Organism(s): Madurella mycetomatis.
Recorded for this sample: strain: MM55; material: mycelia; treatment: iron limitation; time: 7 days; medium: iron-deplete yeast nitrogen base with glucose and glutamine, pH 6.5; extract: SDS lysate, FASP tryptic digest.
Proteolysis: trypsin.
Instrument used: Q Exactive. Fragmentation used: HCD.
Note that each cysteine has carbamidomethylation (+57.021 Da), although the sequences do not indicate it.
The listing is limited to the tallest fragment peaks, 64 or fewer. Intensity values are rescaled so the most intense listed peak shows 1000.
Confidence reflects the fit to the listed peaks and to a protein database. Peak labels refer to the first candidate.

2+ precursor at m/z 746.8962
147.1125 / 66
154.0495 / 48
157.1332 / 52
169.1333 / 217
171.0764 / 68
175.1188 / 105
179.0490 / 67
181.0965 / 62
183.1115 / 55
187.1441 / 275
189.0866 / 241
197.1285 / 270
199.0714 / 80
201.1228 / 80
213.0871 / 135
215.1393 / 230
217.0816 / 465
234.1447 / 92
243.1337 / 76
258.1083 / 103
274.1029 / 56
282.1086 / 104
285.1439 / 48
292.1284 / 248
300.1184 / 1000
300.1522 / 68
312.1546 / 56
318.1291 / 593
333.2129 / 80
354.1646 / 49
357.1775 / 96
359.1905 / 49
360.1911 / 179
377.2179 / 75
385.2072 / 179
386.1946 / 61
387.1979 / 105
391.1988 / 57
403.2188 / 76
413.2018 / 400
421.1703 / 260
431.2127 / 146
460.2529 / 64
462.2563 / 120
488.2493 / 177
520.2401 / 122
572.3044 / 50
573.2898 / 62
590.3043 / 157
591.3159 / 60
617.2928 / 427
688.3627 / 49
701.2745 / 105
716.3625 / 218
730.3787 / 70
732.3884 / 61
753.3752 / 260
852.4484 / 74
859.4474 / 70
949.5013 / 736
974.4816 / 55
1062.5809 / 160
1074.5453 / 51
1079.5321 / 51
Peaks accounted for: y1 at 147.1125, y2 at 234.1447, y3 at 333.2129, y4 at 462.2563, y6 at 753.3752, y7 at 852.4484, y8 at 949.5013, y9 at 1062.5809, b2 at 217.0816, b3 at 318.1291, b4 at 431.2127, y5-H2O at 572.3044, y5-NH3 at 573.2898, b2-H2O at 199.0714, b3-H2O at 300.1184, b4-H2O at 413.2018, a2 at 189.0866, a4 at 403.2188, int. PV-CO at 169.1333, int. TL-CO at 187.1441, int. PV at 197.1285, int. TL at 215.1393, int. QE at 258.1083, int. YQ at 292.1284, int. QEV at 357.1775, int. PVY at 360.1911, int. VYQ at 391.1988, int. YQE at 421.1703, int. PVYQ at 488.2493, int. VYQE at 520.2401, int. PVYQE at 617.2928, int. PVYQEV at 716.3625
Candidate: SETLLPVYQEVSK
Assignment confidence: 99%
Calculated monoisotopic mass: 1491.7821 Da | Bond coverage: 10 of 12 | Source protein: ATP citrate synthase (MMYC01_202379, A0A175W850) | Protein positions: 96-108 | Neutral mass: 1491.778 Da | Peptide ends: one end was not made by the enzyme